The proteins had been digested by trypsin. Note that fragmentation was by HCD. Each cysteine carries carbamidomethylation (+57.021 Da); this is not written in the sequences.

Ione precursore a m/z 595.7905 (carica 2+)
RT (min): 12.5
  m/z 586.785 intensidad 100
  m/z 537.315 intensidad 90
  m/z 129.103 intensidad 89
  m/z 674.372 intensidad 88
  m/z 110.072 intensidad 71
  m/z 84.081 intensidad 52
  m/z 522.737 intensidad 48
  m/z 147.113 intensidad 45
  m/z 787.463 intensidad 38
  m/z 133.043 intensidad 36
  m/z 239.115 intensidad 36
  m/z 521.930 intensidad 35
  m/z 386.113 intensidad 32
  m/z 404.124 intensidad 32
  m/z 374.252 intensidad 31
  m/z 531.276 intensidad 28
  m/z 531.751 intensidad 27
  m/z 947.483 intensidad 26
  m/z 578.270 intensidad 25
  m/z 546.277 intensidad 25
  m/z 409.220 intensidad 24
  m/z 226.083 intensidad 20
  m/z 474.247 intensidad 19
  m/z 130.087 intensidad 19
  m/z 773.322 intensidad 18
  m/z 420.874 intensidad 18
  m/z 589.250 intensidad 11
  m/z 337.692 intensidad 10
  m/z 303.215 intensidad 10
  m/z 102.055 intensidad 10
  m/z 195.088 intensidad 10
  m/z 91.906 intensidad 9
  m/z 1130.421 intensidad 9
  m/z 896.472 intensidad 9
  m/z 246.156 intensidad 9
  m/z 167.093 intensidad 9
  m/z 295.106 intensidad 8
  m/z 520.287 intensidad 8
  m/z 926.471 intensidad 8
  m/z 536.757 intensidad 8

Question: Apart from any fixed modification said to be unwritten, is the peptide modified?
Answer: No, nothing to report.

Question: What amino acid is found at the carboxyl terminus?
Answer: K, lysine.

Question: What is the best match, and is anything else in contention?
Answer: ENCLHYARK
Est. probability: 99%

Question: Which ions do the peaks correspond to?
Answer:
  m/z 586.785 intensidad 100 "prec-18^2"
  m/z 537.315 intensidad 90 "y4"
  m/z 129.103 intensidad 89 "y1-18"
  m/z 674.372 intensidad 88 "y5"
  m/z 110.072 intensidad 71 "imm H"
  m/z 84.081 intensidad 52 "imm K-17"
  m/z 522.737 intensidad 48 "b8^2"
  m/z 147.113 intensidad 45 "y1"
  m/z 787.463 intensidad 38 "y6"
  m/z 133.043 intensidad 36 "imm C(cam)"
  m/z 239.115 intensidad 36 "?"
  m/z 521.930 intensidad 35 "?"
  m/z 386.113 intensidad 32 "b3-18"
  m/z 404.124 intensidad 32 "b3"
  m/z 374.252 intensidad 31 "y3"
  m/z 531.276 intensidad 28 "y8^2"
  m/z 531.751 intensidad 27 "?"
  m/z 947.483 intensidad 26 "y7"
  m/z 578.270 intensidad 25 "?"
  m/z 546.277 intensidad 25 "?"
  m/z 409.220 intensidad 24 "?"
  m/z 226.083 intensidad 20 "b2-18"
  m/z 474.247 intensidad 19 "y7^2"
  m/z 130.087 intensidad 19 "y1-17"
  m/z 773.322 intensidad 18 "?"
  m/z 420.874 intensidad 18 "?"
  m/z 589.250 intensidad 11 "?"
  m/z 337.692 intensidad 10 "y5^2"
  m/z 303.215 intensidad 10 "y2"
  m/z 102.055 intensidad 10 "a1"
  m/z 195.088 intensidad 10 "?"
  m/z 91.906 intensidad 9 "?"
  m/z 1130.421 intensidad 9 "?"
  m/z 896.472 intensidad 9 "?"
  m/z 246.156 intensidad 9 "?"
  m/z 167.093 intensidad 9 "?"
  m/z 295.106 intensidad 8 "?"
  m/z 520.287 intensidad 8 "y4-17"
  m/z 926.471 intensidad 8 "?"
  m/z 536.757 intensidad 8 "?"

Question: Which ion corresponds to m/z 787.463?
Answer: The ion y6 accounts for m/z 787.463: the last 6 residues (LHYARK), charge 1+.

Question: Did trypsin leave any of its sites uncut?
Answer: No cut occurred after R8, so the count is 1.

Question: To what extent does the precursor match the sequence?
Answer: The calculated value is m/z 595.7904, and the resulting error is +0.2 ppm.